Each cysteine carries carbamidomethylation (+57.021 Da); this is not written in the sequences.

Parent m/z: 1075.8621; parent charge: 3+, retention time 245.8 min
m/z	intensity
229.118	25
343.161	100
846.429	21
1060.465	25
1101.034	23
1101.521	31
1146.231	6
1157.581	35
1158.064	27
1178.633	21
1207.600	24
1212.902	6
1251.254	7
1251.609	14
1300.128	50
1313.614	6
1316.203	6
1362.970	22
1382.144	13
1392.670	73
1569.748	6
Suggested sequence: DINVGQGEVINFDVGVTDQIEHGPFPWSR
Conf.: very likely
Also possible: none found
Modifications: none | Precursor mass error: +3.6 ppm | Intensity explained: 66% | Organism: Pseudomonas putida | Measured neutral mass: 3224.564 Da | Residues whose order the peaks leave open: D1-I2, G5-Q6, G7-V9, N11-V16, T17-H22, G23-R29
Annotation: b3 = 343.161, y25 2+ = 1392.670, y23 2+ = 1300.128, y20 2+ = 1157.581, b2 = 229.118, y10-H2O = 1207.600, y19 2+ = 1101.034, y7 = 846.429, y13 = 1569.748

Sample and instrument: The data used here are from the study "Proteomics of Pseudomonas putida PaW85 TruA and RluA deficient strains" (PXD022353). The sample is from Pseudomonas putida KT2440. Sample conditions: strain: PaW85 (KT2440 isogenic); material: whole cells; genotype: rluA deletion; medium: M9 glucose + casamino acids; time: mid-log phase. Digested with trypsin. Mass spectrometer used: LTQ Orbitrap XL.